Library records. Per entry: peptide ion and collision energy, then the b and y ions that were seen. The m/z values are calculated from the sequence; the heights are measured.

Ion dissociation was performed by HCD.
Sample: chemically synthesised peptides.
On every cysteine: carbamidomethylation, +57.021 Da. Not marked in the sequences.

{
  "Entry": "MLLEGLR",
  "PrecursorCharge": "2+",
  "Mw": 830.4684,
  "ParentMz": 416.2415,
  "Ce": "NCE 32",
  "peaks": [[175.119, 13, "y(1)"], [245.132, 15, "b(2)"], [345.224, 27, "y(3)"], [358.216, 1, "b(3)"], [474.267, 34, "y(4)"], [587.351, 100, "y(5)"], [700.435, 35, "y(6)"]]
}

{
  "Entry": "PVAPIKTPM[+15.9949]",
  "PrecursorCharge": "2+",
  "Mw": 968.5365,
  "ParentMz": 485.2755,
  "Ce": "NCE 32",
  "peaks": [[166.053, 53, "y(1)"], [197.128, 100, "b(2)"], [263.106, 75, "y(2)"], [268.166, 55, "b(3)"], [351.696, 29, "y(6)^2+"], [364.154, 20, "y(3)"], [492.249, 22, "y(4)"], [605.333, 11, "y(5)"], [702.385, 52, "y(6)"], [773.423, 47, "y(7)"], [872.491, 10, "y(8)"]]
}

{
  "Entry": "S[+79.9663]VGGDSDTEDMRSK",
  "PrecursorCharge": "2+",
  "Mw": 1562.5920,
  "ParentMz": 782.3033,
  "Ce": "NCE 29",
  "peaks": [[147.113, 6, "y(1)"], [234.145, 12, "y(2)"], [267.074, 5, "b(2)"], [390.246, 7, "y(3)"], [521.286, 28, "y(4)"], [534.735, 12, "y(9)^2+"], [620.759, 28, "y(11)^2+"], [636.313, 12, "y(5)"], [649.270, 100, "y(12)^2+"], [698.804, 33, "y(13)^2+"], [765.356, 8, "y(6)"], [866.404, 35, "y(7)"], [981.431, 21, "y(8)"], [1068.463, 35, "y(9)"], [1240.511, 21, "y(11)"], [1297.532, 23, "y(12)"]]
}

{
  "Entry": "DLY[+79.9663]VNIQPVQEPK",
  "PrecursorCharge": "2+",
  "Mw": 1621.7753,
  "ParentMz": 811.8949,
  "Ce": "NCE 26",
  "peaks": [[147.113, 2, "y(1)"], [229.118, 11, "b(2)"], [244.166, 15, "y(2)"], [373.208, 5, "y(3)"], [472.148, 70, "b(3)"], [501.267, 8, "y(4)"], [571.216, 26, "b(4)"], [600.335, 2, "y(5)"], [685.259, 25, "b(5)"], [697.388, 100, "y(6)"], [697.839, 1, "y(11)^2+"], [798.343, 36, "b(6)"], [825.446, 43, "y(7)"], [926.402, 10, "b(7)"], [938.531, 18, "y(8)"], [1052.573, 53, "y(9)"], [1151.642, 31, "y(10)"], [1250.582, 2, "b(10)"], [1379.624, 2, "b(11)"], [1394.672, 7, "y(11)"]]
}

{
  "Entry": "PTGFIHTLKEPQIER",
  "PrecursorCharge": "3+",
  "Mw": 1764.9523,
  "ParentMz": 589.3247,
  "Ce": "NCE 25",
  "peaks": [[175.119, 20, "y(1)"], [199.108, 20, "b(2)"], [321.682, 20, "y(5)^2+"], [557.317, 20, "y(9)^2+"], [562.809, 20, "b(10)^2+"], [625.846, 10, "y(10)^2+"], [642.357, 50, "y(5)"], [682.388, 10, "y(11)^2+"], [771.400, 20, "y(6)"], [784.433, 100, "y(13)^2+"], [834.957, 100, "y(14)^2+"], [899.495, 10, "y(7)"]]
}